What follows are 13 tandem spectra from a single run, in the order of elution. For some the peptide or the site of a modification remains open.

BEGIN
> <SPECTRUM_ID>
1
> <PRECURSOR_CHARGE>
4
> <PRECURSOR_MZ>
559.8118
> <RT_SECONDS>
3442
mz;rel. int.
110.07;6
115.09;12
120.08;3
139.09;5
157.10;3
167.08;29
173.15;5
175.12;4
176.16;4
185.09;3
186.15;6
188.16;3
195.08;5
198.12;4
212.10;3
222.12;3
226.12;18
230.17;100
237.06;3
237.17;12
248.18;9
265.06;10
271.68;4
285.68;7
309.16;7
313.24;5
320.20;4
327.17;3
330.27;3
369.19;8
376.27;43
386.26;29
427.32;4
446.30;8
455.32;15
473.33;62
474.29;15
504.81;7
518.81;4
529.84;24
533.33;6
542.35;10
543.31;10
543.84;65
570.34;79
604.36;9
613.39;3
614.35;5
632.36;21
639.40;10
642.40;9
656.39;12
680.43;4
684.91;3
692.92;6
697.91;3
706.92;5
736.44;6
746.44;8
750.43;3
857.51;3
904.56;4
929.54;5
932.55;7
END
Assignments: 120.08 is imm. F, 230.17 is intact tag, 237.17 is y2++, 271.68 is y3-H3PO4++, 309.16 is PQT-H2O internal, 320.20 is y4-H3PO4++, 327.17 is PQT internal, 369.19 is y4++, 376.27 is y1, 446.30 is a2, 455.32 is y2-H2O, 473.33 is y2, 474.29 is b2, 533.33 is a3, 542.35 is y3-H3PO4, 543.31 is b3-H2O, 543.84 is b6++, 604.36 is a4, 613.39 is SAPK[TMT6plex] internal, 614.35 is b4-H2O, 632.36 is b4, 639.40 is y4-H3PO4, 656.39 is b8++, 680.43 is PK[TMT6plex]PQ internal, 697.91 is b9-H2O++, 706.92 is b9++, 750.43 is b10++
First choice: [TMT6plex]-PFSAPK[TMT6plex]PQTSPS[Phospho]PK[TMT6plex] 99%
Formula: C91[13C]12H166N20[15N]3O29P | Calculated monoisotopic mass: 2235.2273 Da | Precursor error: -4.1 ppm | Bonds covered: 8 of 13 | Order taken from the database: P1-F2, S3-A4, P5-K6, P7-Q8, P11-S12

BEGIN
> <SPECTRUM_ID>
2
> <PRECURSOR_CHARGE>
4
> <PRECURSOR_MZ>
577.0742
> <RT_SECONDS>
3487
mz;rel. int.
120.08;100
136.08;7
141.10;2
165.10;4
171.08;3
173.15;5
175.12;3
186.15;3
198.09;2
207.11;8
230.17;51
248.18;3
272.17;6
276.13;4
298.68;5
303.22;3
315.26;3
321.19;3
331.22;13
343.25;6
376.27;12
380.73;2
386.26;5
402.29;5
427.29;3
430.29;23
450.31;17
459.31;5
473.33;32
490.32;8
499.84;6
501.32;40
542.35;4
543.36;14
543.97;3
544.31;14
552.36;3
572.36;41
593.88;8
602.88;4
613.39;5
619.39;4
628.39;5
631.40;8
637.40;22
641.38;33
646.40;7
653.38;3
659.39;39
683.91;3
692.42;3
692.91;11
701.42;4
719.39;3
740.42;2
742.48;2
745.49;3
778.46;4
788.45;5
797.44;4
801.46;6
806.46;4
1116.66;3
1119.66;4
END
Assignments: 120.08 is imm. F, 230.17 is intact tag, 276.13 is FQ internal, 303.22 is a1, 331.22 is b1, 376.27 is y1, 402.29 is a2, 430.29 is b2, 450.31 is y4-H3PO4++, 473.33 is y2, 499.84 is y5-H3PO4++, 501.32 is b3, 542.35 is y3-H3PO4, 543.36 is y6-H3PO4++, 572.36 is b4, 593.88 is y7-H3PO4++, 631.40 is a5, 637.40 is y8-H3PO4++, 641.38 is b5-H2O, 659.39 is b5, 701.42 is y9-H3PO4++, 778.46 is a6, 788.45 is b6-H2O, 806.46 is b6
First choice: [TMT6plex]-TVAASFQSTSVK[TMT6plex]S[Phospho]PK[TMT6plex] 95%
Formula: C91[13C]12H173N21[15N]3O32P | Calculated monoisotopic mass: 2304.2699 Da | Precursor error: -1.0 ppm | Bonds covered: 8 of 14 | Specificity: one end was not made by the enzyme | Order taken from the database: Q7-S13

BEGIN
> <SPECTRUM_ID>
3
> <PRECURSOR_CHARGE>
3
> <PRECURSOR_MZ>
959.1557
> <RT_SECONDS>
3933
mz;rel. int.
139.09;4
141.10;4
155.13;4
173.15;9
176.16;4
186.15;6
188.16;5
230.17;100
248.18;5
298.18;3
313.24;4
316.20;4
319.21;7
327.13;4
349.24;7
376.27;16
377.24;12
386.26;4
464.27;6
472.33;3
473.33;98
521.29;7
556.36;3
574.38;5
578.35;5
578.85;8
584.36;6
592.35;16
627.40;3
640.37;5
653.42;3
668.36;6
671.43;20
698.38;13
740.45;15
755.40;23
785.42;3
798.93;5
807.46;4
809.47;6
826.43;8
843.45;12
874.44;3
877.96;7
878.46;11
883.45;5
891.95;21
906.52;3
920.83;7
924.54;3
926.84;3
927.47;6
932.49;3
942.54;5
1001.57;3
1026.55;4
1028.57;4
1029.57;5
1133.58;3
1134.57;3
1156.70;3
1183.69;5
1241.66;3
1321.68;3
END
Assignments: 230.17 is intact tag, 327.13 is PN[Deamidated]N internal, 349.24 is a1, 376.27 is y1, 377.24 is b1, 464.27 is b2, 473.33 is y2, 521.29 is b3, 556.36 is y3-H2O, 574.38 is y3, 592.35 is b7++, 640.37 is a4, 653.42 is y4-H2O, 668.36 is b4, 671.43 is y4, 698.38 is b9++, 740.45 is y5-H2O, 755.40 is b5, 826.43 is b6, 924.54 is y7-H2O, 942.54 is y7, 1183.69 is b7
First choice: [TMT6plex]-FSGFSAK[TMT6plex]PN[Deamidated]NS[Phospho]GEAPSSPTPK[TMT6plex] 45% or [TMT6plex]-FSGFSAK[TMT6plex]PNNSGEAPSS[Phospho]PTPK[TMT6plex] at M+1 30% or [TMT6plex]-FSGFSAK[TMT6plex]PNNS[Phospho]GEAPSSPTPK[TMT6plex] at M+1 10% or none of these 15%

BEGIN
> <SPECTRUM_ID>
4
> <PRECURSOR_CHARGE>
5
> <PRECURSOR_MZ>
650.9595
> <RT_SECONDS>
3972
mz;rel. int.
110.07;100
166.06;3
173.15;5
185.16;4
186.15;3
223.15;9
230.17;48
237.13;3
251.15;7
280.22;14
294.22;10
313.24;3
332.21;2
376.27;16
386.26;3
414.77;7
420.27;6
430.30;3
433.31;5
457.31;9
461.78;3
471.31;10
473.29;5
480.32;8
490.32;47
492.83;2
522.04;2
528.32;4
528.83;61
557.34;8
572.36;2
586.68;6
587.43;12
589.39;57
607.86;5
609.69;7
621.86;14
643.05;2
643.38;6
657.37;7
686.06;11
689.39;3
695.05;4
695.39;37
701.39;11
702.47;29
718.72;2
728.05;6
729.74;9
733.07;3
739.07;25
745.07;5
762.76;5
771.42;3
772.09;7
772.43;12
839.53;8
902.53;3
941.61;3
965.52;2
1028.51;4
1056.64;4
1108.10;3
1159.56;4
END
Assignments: 110.07 is imm. H, 223.15 is HL-CO internal, 230.17 is intact tag, 237.13 is VH internal, 251.15 is HL internal, 294.22 is b1++, 376.27 is y1, 386.26 is b3++, 414.77 is b4++, 420.27 is y5++, 471.31 is b5++, 473.29 is y2-NH3, 490.32 is y2, 528.83 is b6++, 557.34 is b7++, 572.36 is y3-NH3, 586.68 is b11+++, 587.43 is b1, 589.39 is y3, 621.86 is b8++, 657.37 is b9++, 702.47 is y4, 728.05 is b14+++, 839.53 is y5, 941.61 is b5, 1056.64 is b6, 1108.10 is b15-H3PO4++
First choice: [TMT6plex]-K[TMT6plex]PSGLN[Deamidated]GEASK[TMT6plex]S[Phospho]QEMVHLVNK[TMT6plex] 90%
Formula: C127[13C]16H241N32[15N]4O44PS | Calculated monoisotopic mass: 3249.7604 Da | Precursor error: +0.2 ppm | Bonds covered: 15 of 20 | Order taken from the database: P2-S3, S10-K11, S12-E14, M15-V16

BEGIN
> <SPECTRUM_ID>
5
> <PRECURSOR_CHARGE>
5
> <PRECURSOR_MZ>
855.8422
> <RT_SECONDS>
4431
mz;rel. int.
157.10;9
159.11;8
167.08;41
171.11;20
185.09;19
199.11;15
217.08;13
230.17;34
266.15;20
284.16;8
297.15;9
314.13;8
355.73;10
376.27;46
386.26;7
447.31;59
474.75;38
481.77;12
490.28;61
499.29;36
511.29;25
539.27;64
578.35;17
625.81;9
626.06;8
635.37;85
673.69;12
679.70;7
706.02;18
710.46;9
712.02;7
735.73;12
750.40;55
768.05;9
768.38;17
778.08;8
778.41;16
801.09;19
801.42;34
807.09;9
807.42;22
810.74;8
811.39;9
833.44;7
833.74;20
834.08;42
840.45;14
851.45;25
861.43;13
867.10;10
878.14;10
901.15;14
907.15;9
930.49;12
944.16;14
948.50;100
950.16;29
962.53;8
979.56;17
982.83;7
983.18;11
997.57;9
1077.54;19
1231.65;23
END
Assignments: 157.10 is SP-CO internal, 167.08 is SP-H2O internal, 171.11 is PT-CO internal, 185.09 is SP internal, 199.11 is PT internal, 217.08 is SE internal, 230.17 is intact tag, 266.15 is VPS-H2O internal, 284.16 is VPS internal, 297.15 is PAQ internal, 314.13 is PTN[Deamidated] internal, 355.73 is b4-H3PO4++, 376.27 is y1, 447.31 is y2, 474.75 is y7++, 490.28 is b7-H3PO4++, 511.29 is b9+++, 539.27 is b7++, 578.35 is y3, 635.37 is y4, 710.46 is b4-H3PO4, 712.02 is b15+++, 750.40 is y5, 768.05 is b17+++, 768.38 is b17+++ isotope, 810.74 is b18+++, 833.44 is y6-H2O, 851.45 is y6, 930.49 is y7-H2O, 948.50 is y7, 979.56 is b7-H3PO4, 1077.54 is b7, 1231.65 is y10
First choice: [TMT6plex]-RRVS[Phospho]GPDPK[TMT6plex]PGSNC[Carbamidomethyl]SPAQSVLSEVPSVPTN[Deamidated]GMAK[TMT6plex] 90%
Formula: C170[13C]12H304N48[15N]3O60PS2 | Calculated monoisotopic mass: 4274.1797 Da | Precursor error: -1.2 ppm | Bonds covered: 13 of 33 | Order taken from the database: R1-D7, P8-K9, P10-S15, P16-A17, S19-V24, P25-V27

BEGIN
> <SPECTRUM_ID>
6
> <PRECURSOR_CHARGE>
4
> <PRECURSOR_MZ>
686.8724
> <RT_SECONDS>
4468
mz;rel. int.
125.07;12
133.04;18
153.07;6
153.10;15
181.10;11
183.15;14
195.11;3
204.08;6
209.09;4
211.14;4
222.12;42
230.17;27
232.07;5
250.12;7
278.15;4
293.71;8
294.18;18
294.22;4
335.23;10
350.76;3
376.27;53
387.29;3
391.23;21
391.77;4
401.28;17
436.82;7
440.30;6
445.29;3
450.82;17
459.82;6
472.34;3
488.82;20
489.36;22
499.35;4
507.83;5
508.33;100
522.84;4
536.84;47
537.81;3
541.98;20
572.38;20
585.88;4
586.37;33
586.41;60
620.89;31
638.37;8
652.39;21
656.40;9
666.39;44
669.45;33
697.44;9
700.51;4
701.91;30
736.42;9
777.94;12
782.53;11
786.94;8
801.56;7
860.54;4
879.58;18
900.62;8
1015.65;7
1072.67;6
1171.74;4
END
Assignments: 133.04 is imm. C(cam), 183.15 is PL-CO internal, 195.11 is PP internal, 204.08 is C[Carbamidomethyl]A-CO internal, 211.14 is PL internal, 230.17 is intact tag, 232.07 is C[Carbamidomethyl]A internal, 293.71 is y3++, 294.22 is b1++, 335.23 is y4-H3PO4++, 350.76 is b2++, 376.27 is y1, 391.77 is y5-H3PO4++, 401.28 is b3++, 440.30 is y6-H3PO4++, 450.82 is b4++, 472.34 is y2-NH3, 488.82 is y7-H3PO4++, 489.36 is y2, 508.33 is b5++, 536.84 is b6++, 537.81 is y7++, 586.37 is b7++, 586.41 is y3, 666.39 is b8++, 669.45 is y4-H3PO4, 700.51 is b2, 701.91 is b9++, 736.42 is b10-H3PO4++, 782.53 is y5-H3PO4, 786.94 is b11-H3PO4++, 801.56 is b3, 879.58 is y6-H3PO4, 900.62 is b4, 1015.65 is b5, 1072.67 is b6, 1171.74 is b7
First choice: [TMT6plex]-K[TMT6plex]LTVN[Deamidated]GVC[Carbamidomethyl]AS[Phospho]TPPLT[Phospho]PIK[TMT6plex] 90%
Formula: C108[13C]12H207N24[15N]3O38P2S | Calculated monoisotopic mass: 2743.4605 Da | Precursor error: +0.0 ppm | Bonds covered: 13 of 17 | Order taken from the database: S10-T11, P12-T15

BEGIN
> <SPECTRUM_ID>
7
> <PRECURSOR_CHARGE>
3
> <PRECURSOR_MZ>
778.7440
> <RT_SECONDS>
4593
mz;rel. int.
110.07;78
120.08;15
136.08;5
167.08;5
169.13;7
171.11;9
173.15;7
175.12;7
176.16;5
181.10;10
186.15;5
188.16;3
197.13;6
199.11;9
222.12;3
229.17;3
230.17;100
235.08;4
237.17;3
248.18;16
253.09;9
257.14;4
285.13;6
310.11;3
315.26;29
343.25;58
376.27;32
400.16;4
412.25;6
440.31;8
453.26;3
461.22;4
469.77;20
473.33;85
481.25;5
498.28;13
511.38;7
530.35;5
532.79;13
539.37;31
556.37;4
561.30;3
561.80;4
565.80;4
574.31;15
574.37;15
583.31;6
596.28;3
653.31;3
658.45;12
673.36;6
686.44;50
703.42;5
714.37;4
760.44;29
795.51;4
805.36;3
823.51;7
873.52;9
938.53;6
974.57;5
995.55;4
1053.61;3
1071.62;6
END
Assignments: 110.07 is imm. H, 120.08 is imm. F, 169.13 is PV-CO internal, 171.11 is LG internal, 181.10 is TP-H2O internal, 197.13 is PV internal, 199.11 is TP internal, 230.17 is intact tag, 237.17 is y2++, 253.09 is HN[Deamidated] internal, 257.14 is FH-CO internal, 285.13 is FH internal, 310.11 is HN[Deamidated]G internal, 315.26 is a1, 343.25 is b1, 376.27 is y1, 400.16 is FHN[Deamidated] internal, 412.25 is b5++, 440.31 is b2, 469.77 is b6++, 473.33 is y2, 481.25 is PVFH internal, 498.28 is b7++, 511.38 is a3, 532.79 is b8-H3PO4++, 539.37 is b3, 556.37 is y3-H2O, 574.37 is y3, 583.31 is b9-H3PO4++, 596.28 is PVFHN[Deamidated] internal, 653.31 is PVFHN[Deamidated]G internal, 658.45 is a4, 686.44 is b4, 703.42 is y4, 760.44 is y5, 795.51 is a5, 823.51 is b5, 873.52 is y6, 938.53 is b6, 974.57 is y7, 995.55 is b7, 1053.61 is y8-H2O, 1071.62 is y8
First choice: [TMT6plex]-IPVFHN[Deamidated]GS[Phospho]TPTLGETPK[TMT6plex] 90%
Formula: C97[13C]8H167N22[15N]2O33P | Calculated monoisotopic mass: 2333.2074 Da | Precursor error: +1.2 ppm | Bonds covered: 15 of 16 | Order taken from the database: S8-T9

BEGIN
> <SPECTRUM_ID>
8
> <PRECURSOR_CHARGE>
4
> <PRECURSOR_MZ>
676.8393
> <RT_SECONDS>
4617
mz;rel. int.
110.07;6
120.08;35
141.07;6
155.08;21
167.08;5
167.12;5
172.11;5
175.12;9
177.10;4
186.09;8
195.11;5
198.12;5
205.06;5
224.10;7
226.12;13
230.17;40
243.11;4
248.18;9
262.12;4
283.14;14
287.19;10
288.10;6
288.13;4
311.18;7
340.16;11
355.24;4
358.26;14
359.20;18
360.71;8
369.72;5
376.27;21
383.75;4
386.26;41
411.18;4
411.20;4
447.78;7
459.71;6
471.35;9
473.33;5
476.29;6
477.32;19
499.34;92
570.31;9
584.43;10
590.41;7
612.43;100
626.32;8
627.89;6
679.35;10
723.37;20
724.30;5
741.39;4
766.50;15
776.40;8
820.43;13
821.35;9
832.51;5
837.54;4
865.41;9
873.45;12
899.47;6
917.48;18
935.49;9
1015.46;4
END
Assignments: 120.08 is imm. F, 155.08 is PG internal, 167.12 is PP-CO internal, 175.12 is y1, 186.09 is GAG internal, 195.11 is PP internal, 205.06 is GM[Oxidation] internal, 226.12 is PGA internal, 230.17 is intact tag, 243.11 is GAGG internal, 262.12 is GFG internal, 283.14 is PGAG internal, 287.19 is b1, 340.16 is PGAGG internal, 358.26 is a2, 359.20 is y3, 386.26 is b2, 411.18 is y7++, 411.20 is PGAGGA internal, 459.71 is y8++, 471.35 is a3, 499.34 is b3, 584.43 is a4, 612.43 is b4, 626.32 is y6-H3PO4, 723.37 is y7-H3PO4, 724.30 is y6, 766.50 is b6, 820.43 is y8-H3PO4, 821.35 is y7, 837.54 is b7, 917.48 is y9-H3PO4, 1015.46 is y9
First choice: [TMT6plex]-GVLLPGAGGAAGFGM[Oxidation]TSPPPPTS[Phospho]PSR 80% or [TMT6plex]-GVLLPGAGGAAGFGM[Oxidation]TSPPPPT[Phospho]SPSR 10%
The site of the modification is ambiguous.

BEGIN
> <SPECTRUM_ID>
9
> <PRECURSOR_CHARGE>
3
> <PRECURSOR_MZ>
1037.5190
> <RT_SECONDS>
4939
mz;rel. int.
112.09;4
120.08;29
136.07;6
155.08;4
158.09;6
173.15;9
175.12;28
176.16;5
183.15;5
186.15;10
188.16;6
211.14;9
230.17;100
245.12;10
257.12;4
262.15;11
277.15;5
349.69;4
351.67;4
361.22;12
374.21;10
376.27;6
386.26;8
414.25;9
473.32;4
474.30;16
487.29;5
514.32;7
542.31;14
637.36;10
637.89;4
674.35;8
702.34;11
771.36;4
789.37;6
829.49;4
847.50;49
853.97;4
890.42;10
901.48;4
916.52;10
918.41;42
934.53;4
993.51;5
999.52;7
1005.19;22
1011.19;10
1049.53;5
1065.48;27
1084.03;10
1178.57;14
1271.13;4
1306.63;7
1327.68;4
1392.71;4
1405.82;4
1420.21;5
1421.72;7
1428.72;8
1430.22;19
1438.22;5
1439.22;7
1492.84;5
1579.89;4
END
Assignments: 112.09 is imm. R-NH3, 120.08 is imm. F, 136.07 is imm. Y, 158.09 is y1-NH3, 175.12 is y1, 183.15 is PL-CO internal, 211.14 is PL internal, 230.17 is intact tag, 245.12 is y2-NH3, 257.12 is QQ internal, 262.15 is y2, 277.15 is LY internal, 361.22 is y3, 374.21 is PLY internal, 386.26 is a2, 414.25 is b2, 474.30 is y4, 487.29 is PLYL internal, 514.32 is a3, 542.31 is b3, 637.36 is y5, 674.35 is a4, 702.34 is b4, 771.36 is b5-H2O, 789.37 is b5, 829.49 is y7-H2O, 847.50 is y7, 853.97 is y13-H3PO4++, 890.42 is a6, 916.52 is y8-H3PO4, 918.41 is b6, 1065.48 is b7, 1178.57 is b8, 1306.63 is b9
First choice: [TMT6plex]-PSQC[Carbamidomethyl]SEFIQQSSMK[TMT6plex]S[Phospho]PLYLVSR 60% or [TMT6plex]-PSQC[Carbamidomethyl]SEFIQQS[Phospho]SMK[TMT6plex]SPLYLVSR 25% or [TMT6plex]-PSQC[Carbamidomethyl]SEFIQQSS[Phospho]MK[TMT6plex]SPLYLVSR 15%
The site of the modification is ambiguous.

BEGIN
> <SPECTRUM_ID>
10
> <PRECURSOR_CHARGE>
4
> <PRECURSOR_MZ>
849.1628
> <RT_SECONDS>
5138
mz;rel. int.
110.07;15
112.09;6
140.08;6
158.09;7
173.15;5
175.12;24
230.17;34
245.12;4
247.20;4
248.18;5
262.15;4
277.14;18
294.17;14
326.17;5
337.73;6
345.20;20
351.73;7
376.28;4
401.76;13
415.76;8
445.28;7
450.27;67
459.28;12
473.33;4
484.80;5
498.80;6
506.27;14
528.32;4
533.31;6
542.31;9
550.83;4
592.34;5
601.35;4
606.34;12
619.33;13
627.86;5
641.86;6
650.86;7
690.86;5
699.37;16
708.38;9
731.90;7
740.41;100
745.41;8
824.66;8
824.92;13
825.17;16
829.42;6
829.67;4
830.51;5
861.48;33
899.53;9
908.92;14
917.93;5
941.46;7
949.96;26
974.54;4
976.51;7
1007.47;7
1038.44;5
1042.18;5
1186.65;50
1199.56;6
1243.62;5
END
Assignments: 110.07 is imm. H, 112.09 is imm. R-NH3, 158.09 is y1-NH3, 175.12 is y1, 230.17 is intact tag, 245.12 is y2-NH3, 262.15 is y2, 294.17 is HR internal, 326.17 is PID internal, 345.20 is b1, 351.73 is b2++, 415.76 is b3++, 450.27 is b4-H3PO4++, 498.80 is b5-H3PO4++, 506.27 is y4, 542.31 is b6-H3PO4++, 606.34 is b7-H3PO4++, 641.86 is b8-H3PO4++, 731.90 is y12-NH3++, 740.41 is y12++, 830.51 is b3, 861.48 is y7, 899.53 is b4-H3PO4, 949.96 is y16++, 976.51 is y8, 1186.65 is y10
First choice: [TMT6plex]-DK[TMT6plex]QS[Phospho]PSQANGC[Carbamidomethyl]SDHRPIDILEMLSR at M+1 90% or [TMT6plex]-DK[TMT6plex]QSPS[Phospho]QANGC[Carbamidomethyl]SDHRPIDILEMLSR at M+1 5%
The site of the modification is ambiguous.
Formula: C132[13C]8H233N40[15N]2O49PS2 | Calculated monoisotopic mass: 3391.6420 Da | Bonds covered: 11 of 24 | Order taken from the database: S4-N9, G10-D13, H14-R15, P16-I17, I19-E21, M22-L23

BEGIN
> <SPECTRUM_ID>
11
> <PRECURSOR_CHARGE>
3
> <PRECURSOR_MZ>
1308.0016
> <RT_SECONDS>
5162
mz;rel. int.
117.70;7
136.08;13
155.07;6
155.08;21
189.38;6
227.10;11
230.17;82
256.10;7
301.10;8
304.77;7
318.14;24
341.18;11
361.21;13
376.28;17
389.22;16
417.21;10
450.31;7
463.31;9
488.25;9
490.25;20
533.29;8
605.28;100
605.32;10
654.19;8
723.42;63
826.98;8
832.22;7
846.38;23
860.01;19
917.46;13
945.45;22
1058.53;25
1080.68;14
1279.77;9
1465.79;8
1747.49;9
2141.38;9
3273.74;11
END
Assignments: 136.08 is imm. Y, 155.08 is PG internal, 227.10 is PE internal, 230.17 is intact tag, 318.14 is PGY internal, 341.18 is PGSV internal, 361.21 is b1, 376.28 is y1, 417.21 is PGYV internal, 463.31 is y2, 488.25 is PGYVA internal, 490.25 is b2, 605.28 is b3, 723.42 is y4, 846.38 is b6, 917.46 is a7, 945.45 is b7, 1058.53 is b8, 1080.68 is y5, 1279.77 is y7
First choice: [TMT6plex]-MEDPGSVLSTAC[Carbamidomethyl]GT[Phospho]PGYVAPEVLAQK[TMT6plex]PYSK[TMT6plex] at M+2 45% or [TMT6plex]-MEDPGSVLST[Phospho]AC[Carbamidomethyl]GTPGYVAPEVLAQK[TMT6plex]PYSK[TMT6plex] at M+2 15% or [TMT6plex]-MEDPGSVLS[Phospho]TAC[Carbamidomethyl]GTPGYVAPEVLAQK[TMT6plex]PYSK[TMT6plex] at M+2 15% or [TMT6plex]-MEDPGSVLSTAC[Carbamidomethyl]GTPGY[Phospho]VAPEVLAQK[TMT6plex]PYSK[TMT6plex] at M+2 10%
The site of the modification is ambiguous.

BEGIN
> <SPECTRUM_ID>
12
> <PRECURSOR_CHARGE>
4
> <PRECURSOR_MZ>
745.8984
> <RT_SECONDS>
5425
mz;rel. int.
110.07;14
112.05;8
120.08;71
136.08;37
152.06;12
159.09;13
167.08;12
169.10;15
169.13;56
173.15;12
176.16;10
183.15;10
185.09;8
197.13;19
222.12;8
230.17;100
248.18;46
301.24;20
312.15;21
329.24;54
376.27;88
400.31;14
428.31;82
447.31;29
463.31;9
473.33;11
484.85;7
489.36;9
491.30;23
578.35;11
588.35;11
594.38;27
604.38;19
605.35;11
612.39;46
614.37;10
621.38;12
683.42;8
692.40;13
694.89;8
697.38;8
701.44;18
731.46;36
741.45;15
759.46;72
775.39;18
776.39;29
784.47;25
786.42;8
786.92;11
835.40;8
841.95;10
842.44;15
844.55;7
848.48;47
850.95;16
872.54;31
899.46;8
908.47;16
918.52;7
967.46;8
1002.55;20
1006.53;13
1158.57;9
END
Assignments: 120.08 is imm. F, 167.08 is PS-H2O internal, 169.13 is VP-CO internal, 185.09 is PS internal, 197.13 is VP internal, 230.17 is intact tag, 301.24 is a1, 312.15 is PVD internal, 329.24 is b1, 376.27 is y1, 400.31 is a2, 428.31 is b2, 447.31 is y2, 578.35 is y3, 594.38 is b4-H2O, 612.39 is b4, 692.40 is y5, 694.89 is y12++, 731.46 is a5, 741.45 is b5-H2O, 759.46 is b5, 786.42 is y15-H3PO4++, 786.92 is y15-H3PO4++ isotope, 844.55 is a6, 848.48 is y7, 872.54 is b6
First choice: [TMT6plex]-VVPSFLPVDQGGS[Phospho]LVGRN[Deamidated]GVGGMAK[TMT6plex] 90%
Formula: C123[13C]8H217N32[15N]2O40PS | Calculated monoisotopic mass: 2979.5659 Da | Precursor error: -0.5 ppm | Bonds covered: 11 of 24 | Order taken from the database: P3-S4, P7-S13, L14-N18, G19-V20

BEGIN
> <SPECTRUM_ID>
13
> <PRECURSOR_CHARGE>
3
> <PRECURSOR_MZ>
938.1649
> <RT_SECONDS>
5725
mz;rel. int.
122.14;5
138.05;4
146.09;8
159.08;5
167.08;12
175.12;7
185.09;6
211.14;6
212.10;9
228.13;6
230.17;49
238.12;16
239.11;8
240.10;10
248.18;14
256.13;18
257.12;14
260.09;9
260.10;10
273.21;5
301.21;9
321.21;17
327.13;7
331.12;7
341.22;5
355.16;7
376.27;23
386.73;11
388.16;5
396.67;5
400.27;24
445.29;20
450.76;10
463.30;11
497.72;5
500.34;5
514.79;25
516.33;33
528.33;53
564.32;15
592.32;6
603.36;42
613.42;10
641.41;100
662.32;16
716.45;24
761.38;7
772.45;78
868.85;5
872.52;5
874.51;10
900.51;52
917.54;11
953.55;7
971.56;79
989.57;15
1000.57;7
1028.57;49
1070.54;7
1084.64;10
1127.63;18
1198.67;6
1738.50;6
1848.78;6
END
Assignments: 159.08 is AS internal, 167.08 is PS-H2O internal, 185.09 is PS internal, 211.14 is LP internal, 228.13 is VQ internal, 230.17 is intact tag, 238.12 is PSA-H2O internal, 256.13 is PSA internal, 257.12 is QQ internal, 260.10 is MQ internal, 273.21 is a1, 301.21 is b1, 341.22 is VQL internal, 376.27 is y1, 388.16 is MQQ internal, 400.27 is b2, 445.29 is y2-H3PO4, 500.34 is a3, 516.33 is y3-H3PO4, 528.33 is b3, 603.36 is y4-H3PO4, 613.42 is a4, 641.41 is b4, 716.45 is y5-H3PO4, 772.45 is b5, 872.52 is a6, 874.51 is y7-H3PO4, 900.51 is b6, 971.56 is y8-H3PO4, 1000.57 is a7, 1028.57 is b7, 1084.64 is y9-H3PO4, 1127.63 is b8, 1198.67 is b9
First choice: [TMT6plex]-AVQLMQQVASNGATLPSALSAS[Phospho]K[TMT6plex] at M+2 85% or [TMT6plex]-AVQLMQQVASNGATLPSALS[Phospho]ASK[TMT6plex] at M+2 10%
The site of the modification is ambiguous.
Formula: C112[13C]8H207N30[15N]2O40PS | Calculated monoisotopic mass: 2809.4815 Da | Bonds covered: 10 of 22 | Order taken from the database: S10-S22

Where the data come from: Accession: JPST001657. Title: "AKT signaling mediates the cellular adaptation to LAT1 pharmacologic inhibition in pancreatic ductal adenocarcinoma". Material from Homo sapiens was analysed. The peptides come from proteins digested with trypsin. Data were collected on Q Exactive.